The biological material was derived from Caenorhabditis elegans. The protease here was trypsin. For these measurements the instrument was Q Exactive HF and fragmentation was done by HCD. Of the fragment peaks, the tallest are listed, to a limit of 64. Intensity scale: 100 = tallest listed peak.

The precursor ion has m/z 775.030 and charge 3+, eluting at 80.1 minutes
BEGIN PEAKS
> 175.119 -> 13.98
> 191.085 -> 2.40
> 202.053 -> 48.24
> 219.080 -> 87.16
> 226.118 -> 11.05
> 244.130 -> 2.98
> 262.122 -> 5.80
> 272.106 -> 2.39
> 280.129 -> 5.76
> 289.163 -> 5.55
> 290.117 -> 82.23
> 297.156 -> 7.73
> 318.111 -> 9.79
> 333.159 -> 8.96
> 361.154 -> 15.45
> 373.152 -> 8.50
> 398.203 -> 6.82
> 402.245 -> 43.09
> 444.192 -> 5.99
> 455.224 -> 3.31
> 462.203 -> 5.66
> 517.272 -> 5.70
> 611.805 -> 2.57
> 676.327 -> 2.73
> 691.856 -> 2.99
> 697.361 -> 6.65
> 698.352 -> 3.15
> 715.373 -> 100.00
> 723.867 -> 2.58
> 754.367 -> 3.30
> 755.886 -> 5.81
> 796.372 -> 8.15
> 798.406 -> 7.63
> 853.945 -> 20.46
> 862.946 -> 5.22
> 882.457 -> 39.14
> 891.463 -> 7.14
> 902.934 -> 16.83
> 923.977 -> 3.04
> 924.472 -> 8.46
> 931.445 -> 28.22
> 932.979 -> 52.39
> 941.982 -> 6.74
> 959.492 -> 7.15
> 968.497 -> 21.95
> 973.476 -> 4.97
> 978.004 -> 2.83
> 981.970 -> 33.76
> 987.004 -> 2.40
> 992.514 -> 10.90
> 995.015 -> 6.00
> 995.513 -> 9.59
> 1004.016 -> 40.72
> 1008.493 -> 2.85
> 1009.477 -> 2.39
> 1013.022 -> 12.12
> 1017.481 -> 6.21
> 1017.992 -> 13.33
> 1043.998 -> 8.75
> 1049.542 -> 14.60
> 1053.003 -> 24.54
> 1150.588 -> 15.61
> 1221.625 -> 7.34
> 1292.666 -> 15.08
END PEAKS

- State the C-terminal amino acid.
  R, arginine.

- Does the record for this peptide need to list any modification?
  Yes. To be listed: oxidation on M2 and phosphorylation on T15.

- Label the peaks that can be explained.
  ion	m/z
y1+ +R	175.119
y2+ +N	289.163
y3+ +I	402.245
y4+ +D	517.272
y6+ +PT	715.373
y8+ +IT[+79.9663]	1009.477
y10++ +GR	611.805
y11++ +E	676.327
y15++	902.934
y16++ +G	931.445
y17++ +T	981.970
y18++ +A	1017.481
y19++ +A	1053.003
b2+ +AM[+15.9949]	219.080
b3+ +A	290.117
b4+ +A	361.154
b5+ +T	462.203
y6-H2O+	697.361
y6-NH3+	698.352
y7-H3PO4+	798.406
y12-H3PO4++	691.856
y13-H3PO4++	755.886
y15-H3PO4++	853.945
y16-H3PO4++	882.457
y17-H3PO4++	932.979
y18-H3PO4++	968.497
y18-H2O++	1008.493
y19-H3PO4++	1004.016
y19-H2O++	1043.998
b3-CH4SO+	226.118
b3-H2O+	272.106
b4-CH4SO+	297.156
b5-CH4SO+	398.203
b5-H2O+	444.192
b6-CH4SO+	455.224
a2+	191.085
a3+	262.122
a4+	333.159
int AAT	244.130
y18++ M+1	1017.992

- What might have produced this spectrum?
  AM[+15.9949]AATGPVQEEGRIT[+79.9663]PTDINR, confident

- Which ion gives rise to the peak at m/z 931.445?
  The ion at m/z 931.445 is y16++, corresponding to the last 16 residues (GPVQEEGRITPTDINR), charge 2+.

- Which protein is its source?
  Zygote defective protein 9 (zyg-9, G5EEM5), residues 1345 to 1365.

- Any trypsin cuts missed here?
  Missed cleavages: 1; C-terminal to R13.

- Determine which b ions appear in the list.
  b2, b3, b4 and b5.